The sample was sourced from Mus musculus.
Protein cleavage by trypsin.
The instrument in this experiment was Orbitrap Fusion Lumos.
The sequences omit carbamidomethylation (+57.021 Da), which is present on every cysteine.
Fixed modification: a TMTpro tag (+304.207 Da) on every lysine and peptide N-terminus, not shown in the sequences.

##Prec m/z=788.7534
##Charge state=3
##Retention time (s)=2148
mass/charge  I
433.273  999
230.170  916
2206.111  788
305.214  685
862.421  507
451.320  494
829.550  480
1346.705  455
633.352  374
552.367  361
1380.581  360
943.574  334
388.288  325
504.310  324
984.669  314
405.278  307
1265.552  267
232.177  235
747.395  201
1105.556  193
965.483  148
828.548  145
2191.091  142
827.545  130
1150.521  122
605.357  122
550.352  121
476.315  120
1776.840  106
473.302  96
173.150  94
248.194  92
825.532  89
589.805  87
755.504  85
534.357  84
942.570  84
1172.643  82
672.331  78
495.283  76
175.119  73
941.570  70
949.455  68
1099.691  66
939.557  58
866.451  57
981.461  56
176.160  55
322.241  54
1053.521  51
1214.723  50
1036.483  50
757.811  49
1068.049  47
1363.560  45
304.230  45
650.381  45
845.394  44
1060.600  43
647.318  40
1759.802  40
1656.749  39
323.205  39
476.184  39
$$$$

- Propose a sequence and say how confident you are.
  QAENDSSNDDKTK
Confidence: almost certain, 99%

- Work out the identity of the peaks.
  451.320 is y1; 552.367 is y2; 984.669 is y3; 1099.691 is y4; 550.352 is y4²⁺; 1214.723 is y5; 866.451 is y10²⁺; 433.273 is b1; 504.310 is b2; 633.352 is b3; 747.395 is b4; 862.421 is b5; 949.455 is b6; 1036.483 is b7; 1150.521 is b8; 1265.552 is b9; 1380.581 is b10; 534.357 is y2-H2O; 845.394 is b5-NH3; 1363.560 is b10-NH3; 405.278 is a1; 476.315 is a2; 605.357 is a3; 305.214 is tag ion

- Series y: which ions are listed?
  y1, y2, y3, y4, y5 and y10.

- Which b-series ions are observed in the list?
  b1, b2, b3, b4, b5, b6, b7, b8, b9 and b10.

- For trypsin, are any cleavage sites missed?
  1 found, after K11.

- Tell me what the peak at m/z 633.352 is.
  The peak at m/z 633.352 is assigned to b3, which represents the first 3 residues (QAE), charge 1+.